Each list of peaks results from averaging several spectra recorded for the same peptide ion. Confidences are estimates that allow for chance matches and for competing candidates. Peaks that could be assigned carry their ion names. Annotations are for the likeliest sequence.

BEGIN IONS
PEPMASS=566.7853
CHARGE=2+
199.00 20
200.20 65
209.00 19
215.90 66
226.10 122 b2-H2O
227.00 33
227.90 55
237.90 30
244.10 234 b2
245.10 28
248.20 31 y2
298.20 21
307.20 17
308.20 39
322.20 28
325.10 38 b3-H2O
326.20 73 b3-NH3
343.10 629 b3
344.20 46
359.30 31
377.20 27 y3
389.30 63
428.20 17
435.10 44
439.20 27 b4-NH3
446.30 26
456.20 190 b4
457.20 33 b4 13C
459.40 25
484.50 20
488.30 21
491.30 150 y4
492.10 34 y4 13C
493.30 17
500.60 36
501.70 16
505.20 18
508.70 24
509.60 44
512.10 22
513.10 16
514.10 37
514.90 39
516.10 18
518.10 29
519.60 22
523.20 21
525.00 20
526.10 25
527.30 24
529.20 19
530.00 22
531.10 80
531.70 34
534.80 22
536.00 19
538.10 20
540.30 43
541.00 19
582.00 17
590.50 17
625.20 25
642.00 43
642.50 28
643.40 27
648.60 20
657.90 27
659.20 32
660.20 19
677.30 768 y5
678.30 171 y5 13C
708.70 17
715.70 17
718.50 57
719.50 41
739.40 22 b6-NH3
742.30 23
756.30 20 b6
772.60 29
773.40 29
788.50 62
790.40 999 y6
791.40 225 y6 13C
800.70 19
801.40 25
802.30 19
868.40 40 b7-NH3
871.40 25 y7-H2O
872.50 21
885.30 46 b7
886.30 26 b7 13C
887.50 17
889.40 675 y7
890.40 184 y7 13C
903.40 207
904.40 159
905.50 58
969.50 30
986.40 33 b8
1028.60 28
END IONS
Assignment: NEVIWNETK
Estimated probability: 0.99
Competing matches: none close
PTMs: none; Theoretical neutral mass: 1131.5560 Da; Explained intensity: 66%; Backbone bonds with an ion: 7 of 8; Protein match: Uncharacterized helicase C694.02 (SPAC694.02, Q9P7T8); Protein positions: 569-577; Species: Schizosaccharomyces pombe

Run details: Sample origin: Schizosaccharomyces pombe. Fragmentation by CID. Fragment tolerance: 0.5 m/z.